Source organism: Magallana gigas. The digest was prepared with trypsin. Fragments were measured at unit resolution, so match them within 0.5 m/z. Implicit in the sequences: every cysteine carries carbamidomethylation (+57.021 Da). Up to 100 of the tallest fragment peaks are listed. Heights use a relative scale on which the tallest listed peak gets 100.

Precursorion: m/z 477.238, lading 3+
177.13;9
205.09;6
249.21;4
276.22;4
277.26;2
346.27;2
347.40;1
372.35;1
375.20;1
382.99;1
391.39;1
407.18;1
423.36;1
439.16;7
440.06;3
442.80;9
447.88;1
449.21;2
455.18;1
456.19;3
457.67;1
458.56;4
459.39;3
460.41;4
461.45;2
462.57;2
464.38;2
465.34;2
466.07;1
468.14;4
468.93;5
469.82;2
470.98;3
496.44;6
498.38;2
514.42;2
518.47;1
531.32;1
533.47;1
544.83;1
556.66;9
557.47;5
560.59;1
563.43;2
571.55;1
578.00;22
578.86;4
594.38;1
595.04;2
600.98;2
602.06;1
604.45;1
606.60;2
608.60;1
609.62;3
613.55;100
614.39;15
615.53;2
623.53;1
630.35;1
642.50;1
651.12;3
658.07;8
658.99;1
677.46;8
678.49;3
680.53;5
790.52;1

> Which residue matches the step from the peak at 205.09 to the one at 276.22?
Gap 71.13: alanine (A), residue mass 71.04.

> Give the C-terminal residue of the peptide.
Lysine, K.

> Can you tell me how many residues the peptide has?
It contains 12 residues.

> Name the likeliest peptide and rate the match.
GFAYLEFDDPKK
How sure: 0.99

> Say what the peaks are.
| m/z | ion |
|---|---|
| 613.55 | y10^2 |
| 578.00 | y9^2 |
| 177.13 | a2 |
| 439.16 | b4 |
| 205.09 | b2 |
| 496.44 | y8^2 |
| 276.22 | b3 |